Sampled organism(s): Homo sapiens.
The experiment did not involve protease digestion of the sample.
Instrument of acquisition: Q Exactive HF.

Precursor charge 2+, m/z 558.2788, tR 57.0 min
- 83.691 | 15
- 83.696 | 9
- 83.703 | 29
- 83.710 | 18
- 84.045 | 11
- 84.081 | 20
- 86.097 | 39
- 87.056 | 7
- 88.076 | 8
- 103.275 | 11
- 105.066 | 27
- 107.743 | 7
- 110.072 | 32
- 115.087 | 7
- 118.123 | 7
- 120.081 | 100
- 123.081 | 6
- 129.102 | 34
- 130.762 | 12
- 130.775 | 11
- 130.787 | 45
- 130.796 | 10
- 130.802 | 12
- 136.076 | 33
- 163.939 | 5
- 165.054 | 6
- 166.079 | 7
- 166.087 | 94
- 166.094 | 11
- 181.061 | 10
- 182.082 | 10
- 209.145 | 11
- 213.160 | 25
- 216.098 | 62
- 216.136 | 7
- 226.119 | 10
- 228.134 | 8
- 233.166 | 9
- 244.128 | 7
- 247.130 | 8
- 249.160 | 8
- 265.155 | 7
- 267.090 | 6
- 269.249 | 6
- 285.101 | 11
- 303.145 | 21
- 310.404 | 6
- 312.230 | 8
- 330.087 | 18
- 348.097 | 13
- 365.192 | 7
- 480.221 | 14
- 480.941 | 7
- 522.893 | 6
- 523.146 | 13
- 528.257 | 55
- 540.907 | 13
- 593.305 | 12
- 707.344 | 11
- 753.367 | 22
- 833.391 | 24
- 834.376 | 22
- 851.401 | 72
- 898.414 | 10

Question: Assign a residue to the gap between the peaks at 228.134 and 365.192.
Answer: Between the peaks lies a gap of 137.058, matching histidine (H), for which the residue mass is 137.059.

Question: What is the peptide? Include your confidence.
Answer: VQHDLNSGVF - 99%

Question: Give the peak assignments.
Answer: 84.045 imm(Q-NH3), 86.097 imm(L/I), 87.056 imm(N), 110.072 imm(H), 120.081 imm(F), 166.087 y1, 226.119 int. SGV-H2O, 228.134 b2, 244.128 int. SGV, 265.155 y2, 365.192 b3, 480.221 b4, 593.305 b5, 707.344 b6, 833.391 b8-H2O, 834.376 b8-NH3, 851.401 b8

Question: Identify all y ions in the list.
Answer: y1 and y2.

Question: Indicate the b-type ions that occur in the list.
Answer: b2, b3, b4, b5, b6 and b8.

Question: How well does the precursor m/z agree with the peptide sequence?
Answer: m/z calculated: 558.2776. Resulting error: +2.1 ppm.